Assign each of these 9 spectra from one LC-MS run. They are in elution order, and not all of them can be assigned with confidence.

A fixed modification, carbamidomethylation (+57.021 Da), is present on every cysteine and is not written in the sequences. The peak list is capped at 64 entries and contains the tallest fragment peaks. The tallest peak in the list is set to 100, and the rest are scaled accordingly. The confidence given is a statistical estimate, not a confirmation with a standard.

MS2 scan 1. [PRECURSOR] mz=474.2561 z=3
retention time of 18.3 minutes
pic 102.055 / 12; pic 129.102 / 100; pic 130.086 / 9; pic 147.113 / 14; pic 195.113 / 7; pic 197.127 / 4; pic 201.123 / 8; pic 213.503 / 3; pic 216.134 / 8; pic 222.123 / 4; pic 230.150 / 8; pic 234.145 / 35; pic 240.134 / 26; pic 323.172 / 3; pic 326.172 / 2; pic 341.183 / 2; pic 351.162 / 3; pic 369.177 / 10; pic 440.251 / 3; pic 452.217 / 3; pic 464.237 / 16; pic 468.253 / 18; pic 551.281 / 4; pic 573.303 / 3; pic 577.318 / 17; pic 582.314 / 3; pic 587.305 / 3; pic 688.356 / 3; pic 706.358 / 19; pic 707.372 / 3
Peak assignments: 147.113 [y1 +K], 234.145 [y2 +S], 464.237 [y4 +TE], 577.318 [y5 +L], 706.358 [y6 +E], 468.253 [y8++ +TK], 582.314 [y10++ +EV], 587.305 [b5], 129.102 [y1-H2O], 130.086 [y1-NH3], 216.134 [y2-H2O], 688.356 [y6-H2O], 573.303 [y10-H2O++], 240.134 [b2-H2O], 369.177 [b3-H2O], 102.055 [a1], 230.150 [a2], 201.123 [internal VT]
ID: EKEVTKELTESK
Est. probability: 99%
Formula: C60H105N15O24
Monoisotopic mass: 1419.7457 Da
Error: +0.5 ppm

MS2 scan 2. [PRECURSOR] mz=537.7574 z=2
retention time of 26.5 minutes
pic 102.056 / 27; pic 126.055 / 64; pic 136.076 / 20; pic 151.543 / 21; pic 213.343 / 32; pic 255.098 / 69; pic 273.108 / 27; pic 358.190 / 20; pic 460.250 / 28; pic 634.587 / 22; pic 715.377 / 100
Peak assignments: 460.250 [y4], 715.377 [y7 +PSA], 358.190 [y7++], 273.108 [b2 +(ac)-TE], 255.098 [b2-H2O], 102.056 [immonium E]
ID: (ac)-TESPSAPTSR
Est. probability: 90%
Formula: C43H71N13O19
Monoisotopic mass: 1073.4989 Da
Error: +1.2 ppm

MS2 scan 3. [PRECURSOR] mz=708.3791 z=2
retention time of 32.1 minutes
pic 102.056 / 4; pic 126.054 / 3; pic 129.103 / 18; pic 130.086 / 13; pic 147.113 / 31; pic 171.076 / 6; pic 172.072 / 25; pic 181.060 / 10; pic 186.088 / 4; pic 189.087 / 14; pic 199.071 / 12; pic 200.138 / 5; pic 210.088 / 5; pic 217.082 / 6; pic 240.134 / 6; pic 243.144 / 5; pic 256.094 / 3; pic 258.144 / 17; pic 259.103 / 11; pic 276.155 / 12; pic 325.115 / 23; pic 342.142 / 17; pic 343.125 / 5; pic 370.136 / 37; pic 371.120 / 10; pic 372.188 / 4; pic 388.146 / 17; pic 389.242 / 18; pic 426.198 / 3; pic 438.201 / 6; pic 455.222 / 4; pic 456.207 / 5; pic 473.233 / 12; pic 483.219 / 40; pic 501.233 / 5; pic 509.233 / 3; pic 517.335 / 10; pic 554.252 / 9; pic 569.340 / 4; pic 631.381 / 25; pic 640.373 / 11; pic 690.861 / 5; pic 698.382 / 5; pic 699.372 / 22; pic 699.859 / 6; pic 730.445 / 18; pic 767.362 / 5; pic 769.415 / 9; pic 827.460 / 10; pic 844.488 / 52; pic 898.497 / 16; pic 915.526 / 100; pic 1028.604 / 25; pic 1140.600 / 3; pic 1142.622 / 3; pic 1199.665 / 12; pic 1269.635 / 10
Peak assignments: 147.113 [y1 +K], 276.155 [y2 +E], 389.242 [y3 +L], 517.335 [y4 +K], 631.381 [y5 +N], 730.445 [y6 +V], 844.488 [y7 +N], 915.526 [y8 +A], 1028.604 [y9 +L], 1199.665 [y11 +GN], 217.082 [b2 +ES], 388.146 [b4 +GN], 501.233 [b5 +L], 1140.600 [b11], 1269.635 [b12 +E], 129.103 [y1-H2O], 130.086 [y1-NH3], 258.144 [y2-H2O], 827.460 [y7-NH3], 898.497 [y8-NH3], 199.071 [b2-H2O], 256.094 [b3-H2O], 370.136 [b4-H2O], 371.120 [b4-NH3], 483.219 [b5-H2O], 554.252 [b6-H2O], 767.362 [b8-H2O], 102.056 [a1], 189.087 [a2], 473.233 [a5], 699.372 [precursor-H2O++], 699.859 [precursor-NH3++], 172.072 [internal GN], 186.088 [internal AN], 243.144 [internal NK], 259.103 [internal SGN], 372.188 [internal SGNL]
ID: ESGNLANVNKLEK
Est. probability: 99%
Formula: C59H102N18O22
Monoisotopic mass: 1414.7416 Da
Error: +1.4 ppm

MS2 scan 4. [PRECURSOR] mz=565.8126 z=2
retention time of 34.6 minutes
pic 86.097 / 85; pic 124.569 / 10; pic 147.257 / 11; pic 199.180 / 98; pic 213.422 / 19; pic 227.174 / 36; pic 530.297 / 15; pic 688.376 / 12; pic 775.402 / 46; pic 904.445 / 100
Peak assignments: 530.297 [y5], 688.376 [y7 +SA], 775.402 [y8 +S], 904.445 [y9 +E], 227.174 [b2 +II], 199.180 [a2], 86.097 [immonium L/I]
ID: IIESSAGNLAR
Est. probability: 90%
Formula: C47H83N15O17
Monoisotopic mass: 1129.6091 Da
Error: +1.3 ppm

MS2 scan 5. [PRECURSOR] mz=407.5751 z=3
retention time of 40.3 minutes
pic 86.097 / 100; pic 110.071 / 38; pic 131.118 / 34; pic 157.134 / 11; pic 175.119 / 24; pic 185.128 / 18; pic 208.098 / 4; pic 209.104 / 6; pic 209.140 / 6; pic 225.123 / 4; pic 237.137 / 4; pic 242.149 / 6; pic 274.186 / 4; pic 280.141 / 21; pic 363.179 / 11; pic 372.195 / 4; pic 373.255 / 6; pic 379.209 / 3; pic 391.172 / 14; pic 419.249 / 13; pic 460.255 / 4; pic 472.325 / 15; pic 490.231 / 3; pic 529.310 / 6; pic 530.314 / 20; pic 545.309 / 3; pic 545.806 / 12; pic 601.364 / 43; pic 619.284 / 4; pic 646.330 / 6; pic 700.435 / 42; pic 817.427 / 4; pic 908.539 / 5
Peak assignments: 175.119 [y1 +R], 274.186 [y2 +V], 373.255 [y3 +V], 472.325 [y4 +V], 601.364 [y5 +E], 700.435 [y6 +V], 419.249 [y7++ +H], 242.149 [b2 +LQ], 545.309 [y10-H2O++], 545.806 [y10-NH3++], 225.123 [b2-NH3], 209.104 [internal AH], 280.141 [internal AAH], 379.209 [internal AAHV], 86.097 [immonium L/I], 110.071 [immonium H]
ID: LQAAHVEVVVR
Est. probability: 99%
Formula: C54H93N17O15
Monoisotopic mass: 1219.7037 Da
Error: -0.2 ppm

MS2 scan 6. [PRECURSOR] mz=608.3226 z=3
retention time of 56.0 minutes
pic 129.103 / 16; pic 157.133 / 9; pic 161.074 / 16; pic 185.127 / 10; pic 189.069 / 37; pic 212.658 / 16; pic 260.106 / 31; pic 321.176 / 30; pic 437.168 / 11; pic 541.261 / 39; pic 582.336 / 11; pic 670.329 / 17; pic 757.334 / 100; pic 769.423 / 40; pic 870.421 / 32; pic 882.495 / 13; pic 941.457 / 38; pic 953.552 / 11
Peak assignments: 321.176 [y3 +SSK], 541.261 [y5 +GY], 757.334 [y7 +SE], 870.421 [y8 +I], 941.457 [y9 +A], 670.329 [y13++], 769.423 [b8], 882.495 [b9 +I], 953.552 [b10 +A], 129.103 [y1-H2O], 157.133 [internal IA-CO], 185.127 [internal IA], 437.168 [internal SEGY]
ID: LKAGNGEVIAISEGYSSK
Est. probability: 90%
Formula: C79H131N21O28
Monoisotopic mass: 1821.9472 Da
Error: -0.7 ppm

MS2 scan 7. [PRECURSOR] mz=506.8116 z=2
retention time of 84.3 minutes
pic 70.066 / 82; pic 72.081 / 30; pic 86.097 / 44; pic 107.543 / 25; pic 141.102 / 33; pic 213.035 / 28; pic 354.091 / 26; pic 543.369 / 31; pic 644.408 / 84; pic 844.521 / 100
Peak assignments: 543.369 [y5], 644.408 [y6 +T], 844.521 [y8 +SL], 141.102 [a2], 70.066 [immonium P], 86.097 [immonium L/I]
ID: APSLTALLAR
Est. probability: 90%
Formula: C45H81N13O13
Monoisotopic mass: 1011.6077 Da
Error: +1.0 ppm

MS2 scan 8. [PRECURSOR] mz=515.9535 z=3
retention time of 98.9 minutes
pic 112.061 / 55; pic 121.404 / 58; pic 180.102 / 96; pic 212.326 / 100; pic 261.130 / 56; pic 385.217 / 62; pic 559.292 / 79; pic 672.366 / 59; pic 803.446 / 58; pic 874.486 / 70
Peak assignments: 385.217 [y3 +THK], 803.446 [y7], 874.486 [y8 +A], 261.130 [b2 +LM(ox)], 559.292 [b5 +LAN], 672.366 [b6 +L]
ID: LM(ox)LANLAAALYTHK
Est. probability: 90%
Formula: C70H116N18O19S
Monoisotopic mass: 1544.8385 Da
Error: +0.1 ppm

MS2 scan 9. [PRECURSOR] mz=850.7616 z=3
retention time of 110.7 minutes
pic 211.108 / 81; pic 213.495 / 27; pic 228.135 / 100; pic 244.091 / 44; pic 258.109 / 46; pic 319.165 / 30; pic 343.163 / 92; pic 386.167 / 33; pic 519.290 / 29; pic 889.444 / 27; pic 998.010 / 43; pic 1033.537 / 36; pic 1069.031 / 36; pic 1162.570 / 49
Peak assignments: 998.010 [y16++], 1033.537 [y17++ +A], 1069.031 [y18++ +A], 228.135 [b2 +VQ], 343.163 [b3 +D], 211.108 [b2-NH3], 258.109 [internal DAA], 386.167 [internal QDAA]
ID: VQDAAAGADIELTRPEWYELFR
Est. probability: 60%

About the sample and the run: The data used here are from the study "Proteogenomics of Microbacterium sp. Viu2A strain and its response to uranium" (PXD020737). The sample material stems from Microbacterium sp. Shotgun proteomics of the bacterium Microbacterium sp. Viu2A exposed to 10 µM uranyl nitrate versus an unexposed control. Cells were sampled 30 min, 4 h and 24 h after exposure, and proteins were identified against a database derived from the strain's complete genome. The sample: strain: Viu2A. Enzyme: trypsin. Instrument used: Q Exactive HF.